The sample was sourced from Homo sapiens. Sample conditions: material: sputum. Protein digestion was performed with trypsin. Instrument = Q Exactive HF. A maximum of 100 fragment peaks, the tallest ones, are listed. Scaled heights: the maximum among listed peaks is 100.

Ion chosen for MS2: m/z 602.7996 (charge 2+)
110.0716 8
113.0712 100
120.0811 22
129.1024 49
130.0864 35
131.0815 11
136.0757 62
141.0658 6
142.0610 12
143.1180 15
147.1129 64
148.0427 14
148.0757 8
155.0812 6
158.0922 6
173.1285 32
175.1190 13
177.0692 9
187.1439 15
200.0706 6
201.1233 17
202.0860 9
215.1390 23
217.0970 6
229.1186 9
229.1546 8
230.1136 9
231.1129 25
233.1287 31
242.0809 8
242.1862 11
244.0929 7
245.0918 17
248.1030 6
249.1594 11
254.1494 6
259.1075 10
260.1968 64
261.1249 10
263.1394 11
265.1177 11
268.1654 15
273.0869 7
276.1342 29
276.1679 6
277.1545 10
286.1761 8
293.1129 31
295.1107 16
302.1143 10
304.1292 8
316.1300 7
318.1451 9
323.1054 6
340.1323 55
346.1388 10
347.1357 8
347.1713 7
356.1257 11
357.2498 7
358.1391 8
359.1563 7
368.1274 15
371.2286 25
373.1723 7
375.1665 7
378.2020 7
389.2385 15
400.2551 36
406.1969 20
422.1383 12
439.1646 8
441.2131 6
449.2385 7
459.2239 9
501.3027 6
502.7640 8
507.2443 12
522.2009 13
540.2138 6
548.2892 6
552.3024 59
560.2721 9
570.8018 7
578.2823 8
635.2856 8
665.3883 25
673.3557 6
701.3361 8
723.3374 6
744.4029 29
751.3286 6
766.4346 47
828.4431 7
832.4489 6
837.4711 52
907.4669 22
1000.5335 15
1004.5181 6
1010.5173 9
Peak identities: 129.1024 = y1-H2O | 130.0864 = y1-NH3 | 136.0757 = Imm-Y | 147.1129 = y1 | 177.0692 = a1 | 242.1862 = y2-H2O | 260.1968 = y2 | 268.1654 = internal ATI-H2O | 286.1761 = internal ATI | 304.1292 = b2-CH4SO | 340.1323 = a2 | 368.1274 = b2 | 371.2286 = y3-H2O | 375.1665 = b3-CH4SO | 378.2020 = internal TIY | 389.2385 = y3 | 406.1969 = internal IYE | 439.1646 = b3 | 449.2385 = internal YATI | 507.2443 = internal TIYE | 522.2009 = b4-H2O | 540.2138 = b4 | 552.3024 = y4 | 570.8018 = prec-CH4SO²⁺ | 635.2856 = b5-H2O | 665.3883 = y5 | 766.4346 = y6 | 837.4711 = y7 | 1000.5335 = y8
Top hit: [Carbamidomethyl]-M[Oxidation]YATIYELK (probable)
Mods: carbamidomethylation on the N-terminus and oxidation on M1; Formula: C55H85N11O17S; Calculated monoisotopic mass: 1203.5846 Da; Cleavages seen: 8 of 8; Measured neutral mass: 1203.585 Da; Order not fixed by the main ion series: none